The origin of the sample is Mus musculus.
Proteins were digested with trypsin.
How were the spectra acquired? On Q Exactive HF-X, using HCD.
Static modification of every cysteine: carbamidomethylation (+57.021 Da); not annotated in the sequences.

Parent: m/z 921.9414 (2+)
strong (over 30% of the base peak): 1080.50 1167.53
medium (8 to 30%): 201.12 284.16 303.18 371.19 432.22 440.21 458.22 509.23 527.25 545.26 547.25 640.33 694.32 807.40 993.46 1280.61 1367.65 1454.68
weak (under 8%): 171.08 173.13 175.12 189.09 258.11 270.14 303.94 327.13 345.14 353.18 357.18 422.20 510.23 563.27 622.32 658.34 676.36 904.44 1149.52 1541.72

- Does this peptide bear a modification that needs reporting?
  Nope.

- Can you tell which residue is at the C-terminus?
  Arginine, R.

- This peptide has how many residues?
  17 amino acid residues.

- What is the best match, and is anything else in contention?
  LSTSSSISSADLFDEQR
Assignment confidence: 99%

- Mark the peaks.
  - int. ST-H2O, 171.08
- a2, 173.13
- y1, 175.12
- int. ST, 189.09
- b2, 201.12
- int. EQ, 258.11
- b3-H2O, 284.16
- y2, 303.18
- b4-H2O, 371.19
- y3, 432.22
- b5-H2O, 458.22
- b6-H2O, 545.26
- y4, 547.25
- b6, 563.27
- b7-H2O, 658.34
- y5, 694.32
- y6, 807.40
- y8, 993.46
- y9, 1080.50
- y10-H2O, 1149.52
- y10, 1167.53
- y11, 1280.61
- y12, 1367.65
- y13, 1454.68
- y14, 1541.72

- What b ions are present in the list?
  b2 and b6.

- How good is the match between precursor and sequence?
  Calculation gives m/z 921.9394, hence an error of +2.1 ppm.